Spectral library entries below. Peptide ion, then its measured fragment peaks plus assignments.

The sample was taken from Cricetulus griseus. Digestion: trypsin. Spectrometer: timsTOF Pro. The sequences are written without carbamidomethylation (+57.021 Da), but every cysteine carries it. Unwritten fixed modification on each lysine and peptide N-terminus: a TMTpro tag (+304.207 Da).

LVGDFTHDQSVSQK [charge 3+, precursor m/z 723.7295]
110.073 759 imm(H)
119.069 31
120.079 299 imm(F)
136.077 103
157.091 30
167.093 50
169.095 45
184.077 37
243.139 34
253.244 756
255.248 854
257.258 962
259.264 966
261.272 963
265.284 999
287.168 71
315.113 40
343.134 27
347.240 31
349.232 78
361.208 47
365.298 31
418.299 56 b1
451.319 28 y1
517.373 83 b2
603.822 83
648.383 30
666.409 134 y3
671.847 30
680.431 35
689.412 162 b4
695.349 27
737.460 110
836.481 130 b5
852.508 142 y5
859.439 34
909.521 26
919.527 40 b6-H2O
937.532 99 b6
956.480 263
996.528 31
998.050 55
1000.495 30
1033.497 35
1046.518 50
1071.505 44
1095.583 37 y7
1186.539 45
1189.617 312 b8
1217.644 98
1241.638 50
1289.701 35
1317.676 83 b9
1386.704 96 b10-H2O
1404.697 45 b10
1446.806 300
1448.827 56
1503.788 40 b11
1572.763 42
2008.055 77
2013.081 112
2016.065 60
2169.164 114 precursor
2307.997 31
Posterior probability: 0.99